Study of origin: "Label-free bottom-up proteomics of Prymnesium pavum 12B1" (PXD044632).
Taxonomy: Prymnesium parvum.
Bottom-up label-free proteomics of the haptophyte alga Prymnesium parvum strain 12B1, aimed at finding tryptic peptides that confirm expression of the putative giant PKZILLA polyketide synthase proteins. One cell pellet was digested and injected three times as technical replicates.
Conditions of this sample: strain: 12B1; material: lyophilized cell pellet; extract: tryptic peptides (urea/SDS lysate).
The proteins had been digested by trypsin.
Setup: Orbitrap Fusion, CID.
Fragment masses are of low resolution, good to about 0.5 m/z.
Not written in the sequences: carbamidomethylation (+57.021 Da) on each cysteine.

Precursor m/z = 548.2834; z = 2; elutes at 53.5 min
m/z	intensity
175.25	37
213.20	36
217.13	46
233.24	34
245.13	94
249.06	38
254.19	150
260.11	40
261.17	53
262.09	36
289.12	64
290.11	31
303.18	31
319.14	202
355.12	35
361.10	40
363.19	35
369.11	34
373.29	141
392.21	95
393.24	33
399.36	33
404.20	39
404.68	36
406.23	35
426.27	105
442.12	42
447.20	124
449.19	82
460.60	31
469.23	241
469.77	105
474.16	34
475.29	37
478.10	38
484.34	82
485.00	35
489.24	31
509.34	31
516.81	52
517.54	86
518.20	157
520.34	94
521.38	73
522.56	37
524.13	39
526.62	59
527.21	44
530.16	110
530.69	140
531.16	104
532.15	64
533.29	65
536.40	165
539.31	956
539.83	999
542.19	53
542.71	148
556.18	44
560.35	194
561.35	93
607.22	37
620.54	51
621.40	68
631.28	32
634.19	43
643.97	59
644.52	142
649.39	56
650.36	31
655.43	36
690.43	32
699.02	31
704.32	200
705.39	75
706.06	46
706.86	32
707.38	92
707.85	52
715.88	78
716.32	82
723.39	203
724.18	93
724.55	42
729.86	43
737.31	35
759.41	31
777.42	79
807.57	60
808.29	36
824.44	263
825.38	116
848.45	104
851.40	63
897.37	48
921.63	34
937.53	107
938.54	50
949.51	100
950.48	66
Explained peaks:
| m/z | ion |
|---|---|
| 319.14 | y3 |
| 447.20 | y4 |
| 560.35 | y5 |
| 723.39 | y6 |
| 824.44 | y7 |
| 937.53 | y8 |
| 469.23 | y8^2 |
| 373.29 | b4 |
| 536.40 | b5 |
| 649.39 | b6 |
| 777.42 | b7 |
| 949.51 | b9 |
| 245.13 | y2-NH3 |
| 254.19 | b3-H2O |
| 518.20 | b5-H2O |
| 759.41 | b7-H2O |
| 539.31 | parent-H2O^2 |
| 561.35 | y5 isotope |
| 650.36 | b6 isotope |
| 825.38 | y7 isotope |
| 938.54 | y8 isotope |
| 950.48 | b9 isotope |
Peptide call: GTLTYLQGDK
P(correct): 99%
PTMs: none
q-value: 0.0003
Stretches of unproven order: G1-T2, G8-D9